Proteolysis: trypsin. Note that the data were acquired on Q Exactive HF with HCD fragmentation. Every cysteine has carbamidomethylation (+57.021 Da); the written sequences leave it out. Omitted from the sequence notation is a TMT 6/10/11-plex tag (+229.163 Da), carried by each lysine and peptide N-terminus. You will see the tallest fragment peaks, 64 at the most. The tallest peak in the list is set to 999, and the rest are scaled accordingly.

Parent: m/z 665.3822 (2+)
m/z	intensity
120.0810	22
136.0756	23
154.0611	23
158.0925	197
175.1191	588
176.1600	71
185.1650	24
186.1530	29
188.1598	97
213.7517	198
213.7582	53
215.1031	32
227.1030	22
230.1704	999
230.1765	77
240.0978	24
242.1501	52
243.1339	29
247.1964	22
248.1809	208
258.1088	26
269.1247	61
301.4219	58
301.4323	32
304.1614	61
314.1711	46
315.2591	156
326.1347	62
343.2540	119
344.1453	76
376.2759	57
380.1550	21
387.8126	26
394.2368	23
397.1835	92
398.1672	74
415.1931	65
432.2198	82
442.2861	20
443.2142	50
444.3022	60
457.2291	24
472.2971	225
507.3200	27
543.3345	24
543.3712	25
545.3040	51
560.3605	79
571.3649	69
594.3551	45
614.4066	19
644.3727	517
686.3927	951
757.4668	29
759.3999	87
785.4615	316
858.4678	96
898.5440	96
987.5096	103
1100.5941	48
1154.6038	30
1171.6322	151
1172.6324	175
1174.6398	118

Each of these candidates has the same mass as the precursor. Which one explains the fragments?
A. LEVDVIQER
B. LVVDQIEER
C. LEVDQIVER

Select A (LEVDVIQER). b and y ions with a match: 14 for A, 4 for B and 10 for C.

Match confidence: secure, 99%
Annotated peaks: y1 at 175.1191, y2 at 304.1614, y3 at 432.2198, y4 at 545.3040, y5 at 644.3727, y6 at 759.3999, y7 at 858.4678, y8 at 987.5096, b1 at 343.2540, b2 at 472.2971, b3 at 571.3649, b4 at 686.3927, b5 at 785.4615, b6 at 898.5440, y1-NH3 at 158.0925, y3-NH3 at 415.1931, a1 at 315.2591, a2 at 444.3022, a3 at 543.3712, a5 at 757.4668, int. VD at 215.1031, int. QE-H2O at 240.0978, int. IQ at 242.1501, int. QE at 258.1088, int. VDV at 314.1711, int. EVD-H2O at 326.1347, int. EVD at 344.1453, int. EVDV at 443.2142, tag ion at 230.1704